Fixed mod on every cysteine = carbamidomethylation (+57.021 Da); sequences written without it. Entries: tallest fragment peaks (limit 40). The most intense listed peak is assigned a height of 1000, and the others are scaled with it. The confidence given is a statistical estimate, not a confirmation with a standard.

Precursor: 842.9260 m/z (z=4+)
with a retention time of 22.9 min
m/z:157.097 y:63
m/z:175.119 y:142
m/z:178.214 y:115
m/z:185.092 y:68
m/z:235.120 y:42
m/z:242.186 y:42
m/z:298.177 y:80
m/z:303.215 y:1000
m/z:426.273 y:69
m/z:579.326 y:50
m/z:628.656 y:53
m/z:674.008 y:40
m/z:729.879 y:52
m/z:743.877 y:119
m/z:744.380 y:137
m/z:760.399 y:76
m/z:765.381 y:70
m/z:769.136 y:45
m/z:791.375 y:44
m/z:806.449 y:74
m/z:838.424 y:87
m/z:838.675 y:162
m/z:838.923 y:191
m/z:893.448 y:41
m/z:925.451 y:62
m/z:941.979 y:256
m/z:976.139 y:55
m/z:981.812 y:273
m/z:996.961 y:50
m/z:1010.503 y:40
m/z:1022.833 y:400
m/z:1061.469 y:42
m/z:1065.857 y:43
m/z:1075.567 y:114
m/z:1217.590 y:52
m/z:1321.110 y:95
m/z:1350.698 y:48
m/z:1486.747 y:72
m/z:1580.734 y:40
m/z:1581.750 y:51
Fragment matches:
ion	m/z
y1 +R	175.119
y2 +K	303.215
y7	806.449
y13++	760.399
y15++ +HE	893.448
y16++ +P	941.979
y17++ +H	1010.503
y17+++	674.008
y19+++ +HH	765.381
y25+++	981.812
b2 +SP	185.092
b3 +L	298.177
b4 +K	426.273
b10	1075.567
b13 +HHH	1486.747
b13++	743.877
b16++ +PHE	925.451
b27+++	1022.833
a2	157.097
precursor-H2O++++	838.424
precursor-NH3++++	838.675
internal-PH	235.120
internal-LK	242.186
b13++ isotope	744.380
precursor-NH3++++ isotope	838.923
Top candidate: SPLKPHGSRDHHHPHEPHEHGRPPPPDKR
Confidence: 90%
Modified residues: none
Cleavages seen: 11 of 28
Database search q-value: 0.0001
Organism: Macaca mulatta
Residues the ladder does not order: S1-P2, P5-D10, H15-E16, P17-R22, P23-D27

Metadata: The material is from Macaca mulatta. Conditions of this sample: material: depleted plasma; health: cortical injury of primary motor cortex; time: 14 days after injury (before second infusion). Digestion was done with trypsin. Spectra were recorded on Orbitrap Fusion Lumos using HCD fragmentation.